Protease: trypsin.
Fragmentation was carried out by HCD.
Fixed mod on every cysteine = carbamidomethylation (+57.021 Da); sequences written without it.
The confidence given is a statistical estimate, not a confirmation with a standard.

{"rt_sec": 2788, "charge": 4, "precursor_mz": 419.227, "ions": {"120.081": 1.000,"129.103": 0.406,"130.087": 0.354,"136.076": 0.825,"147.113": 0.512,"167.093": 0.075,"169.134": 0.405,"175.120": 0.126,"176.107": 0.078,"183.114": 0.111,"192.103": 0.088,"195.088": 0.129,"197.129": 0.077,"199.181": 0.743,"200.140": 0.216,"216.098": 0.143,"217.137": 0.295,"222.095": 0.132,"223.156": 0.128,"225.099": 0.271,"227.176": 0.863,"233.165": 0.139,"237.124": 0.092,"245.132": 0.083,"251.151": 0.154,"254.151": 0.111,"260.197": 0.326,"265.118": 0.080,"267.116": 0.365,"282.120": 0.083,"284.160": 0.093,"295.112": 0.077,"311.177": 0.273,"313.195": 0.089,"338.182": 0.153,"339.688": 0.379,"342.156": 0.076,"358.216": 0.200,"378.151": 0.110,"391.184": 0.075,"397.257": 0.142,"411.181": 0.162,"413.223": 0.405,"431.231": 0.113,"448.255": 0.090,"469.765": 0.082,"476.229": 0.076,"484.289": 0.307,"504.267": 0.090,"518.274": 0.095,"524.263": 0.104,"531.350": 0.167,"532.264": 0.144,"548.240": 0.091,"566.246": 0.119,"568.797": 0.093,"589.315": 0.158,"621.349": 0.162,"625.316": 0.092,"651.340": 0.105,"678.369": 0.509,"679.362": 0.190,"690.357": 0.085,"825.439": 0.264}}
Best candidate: ILMYTNLFGHSHIK
Posterior probability: 99%
Calculated monoisotopic mass: 1672.8759 Da; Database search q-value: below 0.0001; Precursor neutral mass: 1672.879 Da; Residues the ladder does not order: Y4-N6
Ions assigned: imm F = 120.081, y1-18 = 129.103, y1-17 = 130.087, imm Y = 136.076, y1 = 147.113, internal GH-28 = 167.093, internal GH = 195.088, a2 = 199.181, internal TN = 216.098, internal LM-28 = 217.137, internal HI-28 = 223.156, internal HS = 225.099, b2 = 227.176, internal YT-28 = 237.124, internal LM = 245.132, internal HI = 251.151, y2 = 260.197, internal YT = 265.118, internal MY-28 = 267.116, internal GHS = 282.120, internal MY = 295.112, y5(2+) = 311.177, internal SHI = 338.182, y6(2+) = 339.688, internal FGH = 342.156, b3 = 358.216, y3 = 397.257, y7(2+) = 413.223, y8(2+) = 469.765, y4 = 484.289, y9-17(2+) = 518.274, y10-17(2+) = 568.797, y5 = 621.349, y6 = 678.369, y7 = 825.439